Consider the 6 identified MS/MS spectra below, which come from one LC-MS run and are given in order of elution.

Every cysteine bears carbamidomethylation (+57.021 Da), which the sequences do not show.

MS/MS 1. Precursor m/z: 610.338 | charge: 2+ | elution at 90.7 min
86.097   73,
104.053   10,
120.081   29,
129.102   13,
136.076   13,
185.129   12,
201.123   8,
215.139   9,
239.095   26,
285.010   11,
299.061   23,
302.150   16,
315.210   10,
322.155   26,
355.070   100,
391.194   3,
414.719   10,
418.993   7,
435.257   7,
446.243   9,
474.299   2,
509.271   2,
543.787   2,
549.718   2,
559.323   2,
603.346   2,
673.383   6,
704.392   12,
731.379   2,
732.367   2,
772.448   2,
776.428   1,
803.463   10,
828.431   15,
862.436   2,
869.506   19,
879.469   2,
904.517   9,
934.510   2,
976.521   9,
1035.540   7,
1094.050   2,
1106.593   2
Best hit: IAMTVTESLVR (99%)
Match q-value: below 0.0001; Organism: Caenorhabditis elegans; Measured neutral mass: 1218.661 Da
Peaks accounted for: 474.299 is y4, 603.346 is y5, 704.392 is y6, 803.463 is y7, 904.517 is y8, 1035.540 is y9, 1106.593 is y10, 185.129 is b2, 509.271 is y9-18(2+), 86.097 is Imm-L/I, 104.053 is Imm-M

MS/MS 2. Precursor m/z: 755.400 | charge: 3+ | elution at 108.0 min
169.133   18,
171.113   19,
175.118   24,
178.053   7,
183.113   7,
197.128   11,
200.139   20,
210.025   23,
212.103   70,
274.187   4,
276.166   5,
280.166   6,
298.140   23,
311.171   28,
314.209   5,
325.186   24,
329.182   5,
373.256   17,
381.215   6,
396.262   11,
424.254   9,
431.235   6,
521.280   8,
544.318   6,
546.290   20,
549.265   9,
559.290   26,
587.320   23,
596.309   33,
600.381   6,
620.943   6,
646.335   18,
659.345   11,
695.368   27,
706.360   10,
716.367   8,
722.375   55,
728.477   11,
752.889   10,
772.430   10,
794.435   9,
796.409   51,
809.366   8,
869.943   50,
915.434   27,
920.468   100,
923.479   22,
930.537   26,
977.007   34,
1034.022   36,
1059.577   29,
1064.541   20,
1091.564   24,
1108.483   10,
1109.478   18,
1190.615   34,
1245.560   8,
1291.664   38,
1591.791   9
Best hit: VPNITFSNVTMESDKNIVVR at M+1 (90%)
Measured neutral mass: 2263.178 Da (M+1 peak)
Peaks accounted for: 175.118 is y1, 274.187 is y2, 373.256 is y3, 600.381 is y5, 728.477 is y6, 930.537 is y8, 1059.577 is y9, 1190.615 is y10, 1291.664 is y11, 646.335 is y11(2+), 752.889 is y13(2+), 1591.791 is y14, 796.409 is y14(2+), 869.943 is y15(2+), 920.468 is y16(2+), 977.007 is y17(2+), 1034.022 is y18(2+), 197.128 is b2, 311.171 is b3, 424.254 is b4, 521.280 is y9-18(2+), 169.133 is a2, 396.262 is a4, 212.103 is int PN, 325.186 is int PNI, 329.182 is int NIT

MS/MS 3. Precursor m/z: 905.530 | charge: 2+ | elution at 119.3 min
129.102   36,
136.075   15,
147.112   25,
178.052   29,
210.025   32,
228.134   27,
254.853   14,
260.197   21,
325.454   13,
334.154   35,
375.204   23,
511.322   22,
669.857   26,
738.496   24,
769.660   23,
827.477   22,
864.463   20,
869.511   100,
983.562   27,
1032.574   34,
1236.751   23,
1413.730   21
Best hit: INFAAGPAKLPEEVLLK (90%)
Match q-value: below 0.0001; Organism: Caenorhabditis elegans; Measured neutral mass: 1809.045 Da
Peaks accounted for: 147.112 is y1, 260.197 is y2, 827.477 is y7, 1236.751 is y11, 228.134 is b2, 375.204 is b3, 983.562 is b10, 669.857 is b13(2+), 129.102 is y1-18

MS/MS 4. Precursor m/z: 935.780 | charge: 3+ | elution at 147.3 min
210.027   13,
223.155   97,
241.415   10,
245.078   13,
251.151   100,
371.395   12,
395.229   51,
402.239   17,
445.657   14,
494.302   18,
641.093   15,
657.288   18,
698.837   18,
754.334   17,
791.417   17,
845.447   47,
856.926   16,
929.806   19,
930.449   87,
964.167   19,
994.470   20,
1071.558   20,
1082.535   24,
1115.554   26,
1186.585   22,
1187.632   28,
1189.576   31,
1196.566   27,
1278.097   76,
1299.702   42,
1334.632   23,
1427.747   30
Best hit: HIYYNGEDEEKQLDTFVETVFTK (90%)
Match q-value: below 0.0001; Organism: Caenorhabditis elegans; Measured neutral mass: 2804.318 Da
Peaks accounted for: 395.229 is y3, 494.302 is y4, 1071.558 is y9, 1186.585 is y10, 1299.702 is y11, 1427.747 is y12, 1196.566 is y20(2+), 1278.097 is y21(2+), 1334.632 is y22(2+), 251.151 is b2, 223.155 is a2, 245.078 is int ED

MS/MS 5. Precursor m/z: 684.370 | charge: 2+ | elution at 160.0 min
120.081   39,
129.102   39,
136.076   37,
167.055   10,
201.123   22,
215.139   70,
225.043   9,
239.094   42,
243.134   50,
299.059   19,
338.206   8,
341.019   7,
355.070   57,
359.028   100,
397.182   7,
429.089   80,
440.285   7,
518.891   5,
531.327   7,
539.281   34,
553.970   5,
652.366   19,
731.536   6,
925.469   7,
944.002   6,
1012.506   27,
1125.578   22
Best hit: EIISCLISAFSK (90%)
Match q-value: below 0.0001; Organism: Caenorhabditis elegans; Measured neutral mass: 1366.725 Da
Peaks accounted for: 539.281 is y5, 652.366 is y6, 925.469 is y8, 1012.506 is y9, 1125.578 is y10, 243.134 is b2, 129.102 is y1-18, 338.206 is b3-18, 215.139 is a2, 120.081 is Imm-F

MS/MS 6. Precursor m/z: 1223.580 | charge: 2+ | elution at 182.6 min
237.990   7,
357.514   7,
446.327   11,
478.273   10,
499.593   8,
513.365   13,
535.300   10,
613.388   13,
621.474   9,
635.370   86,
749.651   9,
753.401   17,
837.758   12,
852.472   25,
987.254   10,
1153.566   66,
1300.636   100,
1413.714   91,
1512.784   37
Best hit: IAMETDDSAVLFGEDVAFGGVFR (90%)
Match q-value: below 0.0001; Organism: Caenorhabditis elegans; Measured neutral mass: 2445.145 Da
Peaks accounted for: 478.273 is y4, 535.300 is y5, 753.401 is y7, 852.472 is y8, 1153.566 is y11, 1300.636 is y12, 1413.714 is y13, 1512.784 is y14

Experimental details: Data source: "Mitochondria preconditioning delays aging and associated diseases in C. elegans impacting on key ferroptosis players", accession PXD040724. Organism(s): Caenorhabditis elegans. Sample details: material: whole worms; extract: tryptic digest of worm lysate. Proteins were proteolysed with trypsin. The instrument was Q Exactive.